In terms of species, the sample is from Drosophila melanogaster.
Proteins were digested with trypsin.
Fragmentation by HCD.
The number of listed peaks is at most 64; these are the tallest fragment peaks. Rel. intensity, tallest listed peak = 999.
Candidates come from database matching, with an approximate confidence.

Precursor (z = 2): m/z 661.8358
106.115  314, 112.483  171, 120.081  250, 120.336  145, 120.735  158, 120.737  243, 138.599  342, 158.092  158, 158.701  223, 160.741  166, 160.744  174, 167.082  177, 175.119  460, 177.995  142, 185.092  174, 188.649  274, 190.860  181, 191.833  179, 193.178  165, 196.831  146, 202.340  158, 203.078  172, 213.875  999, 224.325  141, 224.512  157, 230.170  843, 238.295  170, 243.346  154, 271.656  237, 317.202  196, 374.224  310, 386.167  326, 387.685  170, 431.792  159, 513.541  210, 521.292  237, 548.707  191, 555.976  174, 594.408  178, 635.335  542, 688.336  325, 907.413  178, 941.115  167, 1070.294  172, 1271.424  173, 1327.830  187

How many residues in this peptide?
It contains 10 residues.

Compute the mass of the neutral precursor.
By the relation M = (m/z − 1.00728) × 2, M is 1321.657 Da.

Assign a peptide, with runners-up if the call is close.
[+229.1629]-SGFNPSSNQR, very high, 98%

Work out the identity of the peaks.
230.170 intact tag, 635.335 b4, 175.119 y1, 386.167 internal-NPSS, 688.336 y6, 374.224 b2, 120.081 Imm-F, 521.292 b3, 317.202 b1, 158.092 y1-NH3

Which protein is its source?
LD23647p (Dmel\CG5787, Q9VK59), residues 112 to 121.